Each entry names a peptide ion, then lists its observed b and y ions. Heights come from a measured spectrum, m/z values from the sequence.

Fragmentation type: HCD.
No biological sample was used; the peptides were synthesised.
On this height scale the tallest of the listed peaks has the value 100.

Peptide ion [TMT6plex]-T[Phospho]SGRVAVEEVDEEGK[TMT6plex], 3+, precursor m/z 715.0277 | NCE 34
356.173,28 b(4)^2+
376.276,32 y(1)
405.707,14 b(5)^2+
411.184,13 b(1)
433.297,100 y(2)
441.226,32 b(6)^2+
490.760,15 b(7)^2+
555.281,27 b(8)^2+
562.340,47 y(3)
619.803,42 b(9)^2+
669.337,20 b(10)^2+
691.382,73 y(4)
726.850,36 b(11)^2+
791.372,9 b(12)^2+
806.409,56 y(5)
855.893,8 b(13)^2+
866.949,30 y(14)^2+
905.478,25 y(6)
1034.520,17 y(7)
1163.563,10 y(8)
1333.668,5 y(10)
1432.737,5 y(11)

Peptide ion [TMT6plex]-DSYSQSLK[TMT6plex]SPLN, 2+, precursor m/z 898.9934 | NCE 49
133.061,8 y(1)
246.145,7 y(2)
343.198,4 y(3)
345.197,100 b(1)
432.229,52 b(2)
595.292,22 b(3)
682.325,18 b(4)
810.383,14 b(5)
897.415,8 b(6)
1010.499,1 b(7)

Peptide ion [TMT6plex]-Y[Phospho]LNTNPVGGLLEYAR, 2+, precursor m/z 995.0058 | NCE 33
175.119,69 y(1)
246.156,23 y(2)
409.219,77 y(3)
473.200,95 b(1)
537.801,1 y(10)^2+
538.262,25 y(4)
586.284,39 b(2)
651.346,21 y(5)
700.327,43 b(3)
764.430,7 y(6)
801.375,19 b(4)
821.452,16 y(7)
878.473,50 y(8)
915.417,100 b(5)
1012.470,5 b(6)
1074.594,81 y(10)
1111.539,22 b(7)
1168.560,7 b(8)
1188.637,20 y(11)
1225.582,6 b(9)
1289.685,14 y(12)
1338.666,7 b(10)
1403.728,15 y(13)
1451.750,6 b(11)
1516.812,14 y(14)
1580.792,5 b(12)
1743.856,1 b(13)
1814.893,3 b(14)

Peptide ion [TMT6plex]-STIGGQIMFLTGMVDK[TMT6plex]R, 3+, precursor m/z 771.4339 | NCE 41
175.119,21 y(1)
266.692,56 y(2)^2+
317.202,16 b(1)
324.206,2 y(3)^2+
418.250,26 b(2)
467.771,3 y(6)^2+
518.295,5 y(7)^2+
531.334,29 b(3)
532.377,57 y(2)
574.837,4 y(8)^2+
588.355,19 b(4)
645.377,24 b(5)
647.404,5 y(3)
648.371,4 y(9)^2+
713.891,2 y(10)^2+
770.433,2 y(11)^2+
773.435,100 b(6)
834.462,1 y(12)^2+
862.973,1 y(13)^2+
877.513,4 y(5)
886.520,38 b(7)
891.484,2 y(14)^2+
934.534,13 y(6)
948.026,1 y(15)^2+
1017.560,21 b(8)
1035.582,18 y(7)
1148.666,11 y(8)
1164.628,5 b(9)
1277.713,3 b(10)
1295.734,9 y(9)
1426.775,8 y(10)
1539.859,2 y(11)
1781.960,2 y(14)

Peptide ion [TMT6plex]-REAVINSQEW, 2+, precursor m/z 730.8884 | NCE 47
205.097,53 y(1)
386.271,57 b(1)
399.755,29 b(5)^2+
456.777,56 b(6)^2+
500.293,26 b(7)^2+
515.314,37 b(2)
564.322,4 b(8)^2+
586.351,78 b(3)
685.419,100 b(4)
798.503,25 b(5)
912.546,33 b(6)
999.578,15 b(7)
1127.637,3 b(8)

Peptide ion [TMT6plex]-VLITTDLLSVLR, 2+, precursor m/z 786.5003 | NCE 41
175.119,68 y(1)
288.203,12 y(2)
329.239,100 b(1)
387.271,7 y(3)
442.323,79 b(2)
474.303,9 y(4)
555.407,42 b(3)
587.388,7 y(5)
656.454,17 b(4)
700.472,94 y(6)
757.502,6 b(5)
815.499,9 y(7)
872.529,81 b(6)
916.546,11 y(8)
985.613,27 b(7)
1017.594,27 y(9)
1098.697,7 b(8)
1130.678,22 y(10)
1185.729,5 b(9)
1243.762,39 y(11)

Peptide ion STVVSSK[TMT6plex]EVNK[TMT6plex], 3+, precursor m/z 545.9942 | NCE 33
189.087,10 b(2)
288.155,14 b(3)
376.276,7 y(1)
387.224,6 b(4)
474.256,2 b(5)
490.319,36 y(2)
524.298,4 b(8)^2+
538.347,10 y(5)^2+
581.863,24 y(6)^2+
589.387,12 y(3)
625.379,100 y(7)^2+
674.914,53 y(8)^2+
718.430,15 y(4)
724.448,19 y(9)^2+

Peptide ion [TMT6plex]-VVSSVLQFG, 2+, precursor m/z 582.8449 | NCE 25
223.108,51 y(2)
329.239,3 b(1)
351.166,10 y(3)
428.307,2 b(2)
464.250,2 y(4)
602.371,13 b(4)
701.440,100 b(5)
814.524,51 b(6)
942.582,67 b(7)

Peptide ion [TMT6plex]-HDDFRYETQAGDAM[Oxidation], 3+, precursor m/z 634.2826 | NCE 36
166.053,78 y(1)
237.090,26 y(2)
299.145,1 b(3)^2+
352.117,2 y(3)
367.229,7 b(1)
409.139,1 y(4)
450.730,5 b(5)^2+
480.176,1 y(5)
482.256,13 b(2)
532.262,2 b(6)^2+
596.783,10 b(7)^2+
597.283,53 b(3)
647.307,12 b(8)^2+
711.336,31 b(9)^2+
744.351,2 b(4)
746.855,11 b(10)^2+
775.365,14 b(11)^2+
832.879,100 b(12)^2+
868.397,11 b(13)^2+

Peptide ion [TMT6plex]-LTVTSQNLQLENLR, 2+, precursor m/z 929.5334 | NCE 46
175.119,85 y(1)
288.203,16 y(2)
343.254,100 b(1)
402.246,26 y(3)
444.302,83 b(2)
531.289,8 y(4)
543.370,42 b(3)
644.418,30 b(4)
731.450,14 b(5)
772.431,3 y(6)
859.509,12 b(6)
885.515,3 y(7)
973.552,12 b(7)
999.558,2 y(8)
1086.636,2 b(8)
1214.649,1 y(10)

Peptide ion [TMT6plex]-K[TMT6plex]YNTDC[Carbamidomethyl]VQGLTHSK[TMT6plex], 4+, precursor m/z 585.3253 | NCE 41
294.218,3 b(1)^2+
300.687,24 y(3)^2+
351.211,6 y(4)^2+
375.749,4 b(2)^2+
376.276,38 y(1)
432.771,9 b(3)^2+
436.264,2 y(6)^2+
463.308,100 y(2)
483.295,8 b(4)^2+
540.808,95 b(5)^2+
549.827,5 y(8)^2+
587.428,5 b(1)
600.367,33 y(3)
620.823,91 b(6)^2+
670.358,36 b(7)^2+
701.414,22 y(4)
734.387,25 b(8)^2+
762.898,33 b(9)^2+
814.498,3 y(5)
819.440,4 b(10)^2+
864.534,2 b(3)
871.520,7 y(6)
1080.609,7 b(5)
1240.640,5 b(6)
1339.708,4 b(7)

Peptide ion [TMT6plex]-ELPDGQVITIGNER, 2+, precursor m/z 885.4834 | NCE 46
175.119,27 y(1)
304.162,4 y(2)
359.213,100 b(1)
418.204,2 y(3)
472.297,32 b(2)
475.226,8 y(4)
588.310,5 y(5)
684.377,12 b(4)
689.358,7 y(6)
741.398,7 b(5)
802.442,5 y(7)
869.457,17 b(6)
901.510,3 y(8)
968.525,5 b(7)
1086.590,21 y(10)
1201.617,1 y(11)
1298.670,5 y(12)